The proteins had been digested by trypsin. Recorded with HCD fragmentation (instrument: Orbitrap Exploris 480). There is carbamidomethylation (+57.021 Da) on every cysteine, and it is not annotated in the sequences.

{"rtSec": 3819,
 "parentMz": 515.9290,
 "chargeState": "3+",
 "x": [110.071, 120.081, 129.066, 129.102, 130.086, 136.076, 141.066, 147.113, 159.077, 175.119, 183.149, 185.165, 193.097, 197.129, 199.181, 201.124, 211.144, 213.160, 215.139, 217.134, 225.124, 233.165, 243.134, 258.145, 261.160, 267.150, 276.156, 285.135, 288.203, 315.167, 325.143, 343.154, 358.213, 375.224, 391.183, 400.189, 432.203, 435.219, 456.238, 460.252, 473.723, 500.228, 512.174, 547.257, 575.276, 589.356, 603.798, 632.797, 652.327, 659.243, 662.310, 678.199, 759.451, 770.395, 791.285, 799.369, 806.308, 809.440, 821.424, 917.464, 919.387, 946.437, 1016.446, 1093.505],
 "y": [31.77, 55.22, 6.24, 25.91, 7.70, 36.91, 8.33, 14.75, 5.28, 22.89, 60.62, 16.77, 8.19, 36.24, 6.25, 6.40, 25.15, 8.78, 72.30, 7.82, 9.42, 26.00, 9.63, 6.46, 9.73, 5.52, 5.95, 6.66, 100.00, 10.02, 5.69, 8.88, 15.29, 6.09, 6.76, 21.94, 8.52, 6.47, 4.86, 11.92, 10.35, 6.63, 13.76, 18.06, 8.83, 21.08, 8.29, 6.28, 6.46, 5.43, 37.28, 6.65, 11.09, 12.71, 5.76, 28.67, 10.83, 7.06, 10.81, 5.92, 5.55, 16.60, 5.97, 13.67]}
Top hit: ELPIFFHSDGDIR
Conf.: very high, 99%
Modified residues: none | Calculated mass: 1544.7623 Da | Precursor error: +1.8 ppm | Bond coverage: 10 of 12 | Precursor neutral mass: 1544.765 Da | Residues the ladder does not order: E1-L2, G10-D11
Peak labels: 288.20 y2, 215.14 a2, 183.15 internal-LP-CO, 120.08 Imm-F, 662.31 y6, 110.07 Imm-H, 799.37 y7, 233.17 internal-IF-CO, 211.14 internal-LP, 175.12 y1, 400.19 y7²⁺, 547.26 y9²⁺, 946.44 y8, 358.21 internal-PIF, 1093.51 y9, 460.25 y4, 473.72 y8²⁺, 261.16 internal-IF, 243.13 b2, 225.12 b2-H2O, 575.28 y5, 432.20 internal-FFH, 603.80 y10²⁺, 391.18 y7-H2O²⁺, 285.14 internal-FH, 435.22 y11³⁺, 652.33 y11²⁺